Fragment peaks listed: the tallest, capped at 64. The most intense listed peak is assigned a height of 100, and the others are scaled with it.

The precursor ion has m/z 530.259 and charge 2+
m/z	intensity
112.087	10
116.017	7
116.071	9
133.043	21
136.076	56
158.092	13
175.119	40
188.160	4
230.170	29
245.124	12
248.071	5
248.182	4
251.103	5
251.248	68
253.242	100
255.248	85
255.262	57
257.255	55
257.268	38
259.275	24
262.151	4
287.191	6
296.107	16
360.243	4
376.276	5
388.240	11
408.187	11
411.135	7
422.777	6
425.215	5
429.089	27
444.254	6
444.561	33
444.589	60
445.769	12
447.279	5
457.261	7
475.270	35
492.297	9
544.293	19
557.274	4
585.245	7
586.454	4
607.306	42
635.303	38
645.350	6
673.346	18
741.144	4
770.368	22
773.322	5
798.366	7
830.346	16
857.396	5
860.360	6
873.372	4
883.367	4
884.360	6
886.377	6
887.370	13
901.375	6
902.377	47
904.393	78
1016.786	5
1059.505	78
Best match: [+229.1629]-GTSC[+57.0215]YSR
Assignment confidence: almost certain
Chemical formula: C40[13C]4H71N12[15N]O15S; Calculated monoisotopic mass: 1058.5018 Da; Matched intensity: 34%; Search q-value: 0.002; From protein: Serine hydroxymethyltransferase (A0A3Q2EBC7); Location: 200-206; Protein's organism: Cyprinodon variegatus; Measured neutral mass: 1058.503 Da
Annotation: 175.119 = y1, 262.151 = y2, 425.215 = y3, 585.245 = y4, 773.322 = y6, 287.191 = b1, 388.240 = b2, 475.270 = b3, 635.303 = b4, 798.366 = b5, 158.092 = y1-17, 245.124 = y2-17, 408.187 = y3-17, 457.261 = b3-18, 360.243 = a2, 447.279 = a3, 607.306 = a4, 770.368 = a5, 1059.505 = parent, 112.087 = R-17 immonium, 133.043 = C(cam) immonium, 136.076 = Y immonium, 230.170 = tag ion

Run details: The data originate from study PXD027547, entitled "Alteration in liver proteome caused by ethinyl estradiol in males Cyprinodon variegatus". Taxonomy: Cyprinodon variegatus. Sample conditions: run type: fraction series; material: liver; sex: male; TMT mix: 5 ethinyl estradiol 100 ng/L pools and 5 solvent control (DMSO) pools; time: 7 days exposure. Cleaved with trypsin. Note that the instrument was LTQ Orbitrap Elite.